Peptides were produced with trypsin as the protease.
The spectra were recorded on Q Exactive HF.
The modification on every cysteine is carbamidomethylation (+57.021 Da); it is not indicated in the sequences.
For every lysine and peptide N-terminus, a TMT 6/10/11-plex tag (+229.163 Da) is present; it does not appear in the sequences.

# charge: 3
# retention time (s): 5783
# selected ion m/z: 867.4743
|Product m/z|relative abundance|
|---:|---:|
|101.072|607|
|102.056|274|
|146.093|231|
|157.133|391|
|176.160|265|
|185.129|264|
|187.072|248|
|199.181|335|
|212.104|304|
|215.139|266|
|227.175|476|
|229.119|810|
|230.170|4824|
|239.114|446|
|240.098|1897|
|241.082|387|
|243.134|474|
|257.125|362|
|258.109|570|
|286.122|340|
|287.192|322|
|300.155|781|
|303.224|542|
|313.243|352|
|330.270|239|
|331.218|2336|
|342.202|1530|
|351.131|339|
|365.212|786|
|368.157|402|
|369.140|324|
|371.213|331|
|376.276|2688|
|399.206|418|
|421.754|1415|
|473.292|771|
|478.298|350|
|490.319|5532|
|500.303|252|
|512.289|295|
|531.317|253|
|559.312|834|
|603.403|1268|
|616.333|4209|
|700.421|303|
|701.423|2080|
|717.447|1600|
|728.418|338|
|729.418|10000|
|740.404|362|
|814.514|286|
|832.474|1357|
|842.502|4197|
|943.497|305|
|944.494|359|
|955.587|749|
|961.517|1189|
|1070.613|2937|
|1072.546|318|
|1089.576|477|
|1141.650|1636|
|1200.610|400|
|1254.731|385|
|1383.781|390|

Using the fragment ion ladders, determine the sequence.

Converting the precursor at m/z 867.4743 (3+) to neutral mass gives 2599.401 Da.

From a start of water plus a proton (19.018), the y ions read from the C-terminal end:
y1 376.276: +357.258 = K(+229.16)
y2 490.319: +114.043 = N
y3 603.403: +113.084 = L/I
y4 717.447: +114.044 = N
y5 832.474: +115.027 = D
y6 961.517: +129.043 = E
y7 1089.576: +128.059 = Q
Difference between MH+ and the last y ion: 1510.83 = a stretch that the mass alone does not identify

b series, read from the N-terminus, starting from a proton (1.007):
b1 331.218: +330.211 = T with the terminal +229.16
b3 559.312: +228.094 = possibly D + L/I, or E + V, or M + P, or N + N (order not shown)
b4 616.333: +57.021 = G
b5 729.418: +113.085 = L/I
b6 842.502: +113.084 = L/I
b7 955.587: +113.085 = L/I
b8 1070.613: +115.026 = D
b9 1141.650: +71.037 = A
b10 1254.731: +113.081 = L/I
b11 1383.781: +129.050 = E

b 1383.781 plus y 1089.576 differs from the neutral mass plus two protons by 128.06 = Q

Putting the steps together: T{228.094}GLLLDALEQQEDNLNK. This is not a full sequence. Each L may be isoleucine.

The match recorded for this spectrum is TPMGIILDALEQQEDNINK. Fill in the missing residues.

228.094: PM, 228.093 by calculation
Its calculated mass is 2599.393 Da, and the precursor gives 2599.401.

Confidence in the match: confident
Peaks accounted for: 376.276 = y1, 490.319 = y2, 603.403 = y3, 717.447 = y4, 832.474 = y5, 961.517 = y6, 1089.576 = y7, 331.218 = b1, 559.312 = b3, 616.333 = b4, 729.418 = b5, 842.502 = b6, 955.587 = b7, 1070.613 = b8, 1141.650 = b9, 1254.731 = b10, 1383.781 = b11, 473.292 = y2-NH3, 700.421 = y4-NH3, 943.497 = y6-H2O, 944.494 = y6-NH3, 1072.546 = y7-NH3, 1200.610 = y8-NH3, 303.224 = a1, 531.317 = a3, 701.423 = a5, 157.133 = internal AL-CO, 185.129 = internal AL, 187.072 = internal DA, 199.181 = internal II-CO, 215.139 = internal LE-CO, 227.175 = internal II, 229.119 = internal LD, 240.098 = internal EQ-H2O, 243.134 = internal LE, 257.125 = internal QQ, 258.109 = internal EQ, 286.122 = internal PMG, 300.155 = internal LDA, 342.202 = internal ILD, 399.206 = internal PMGI, 512.289 = internal PMGII, 101.072 = immonium Q, 102.056 = immonium E, 230.170 = cleaved tag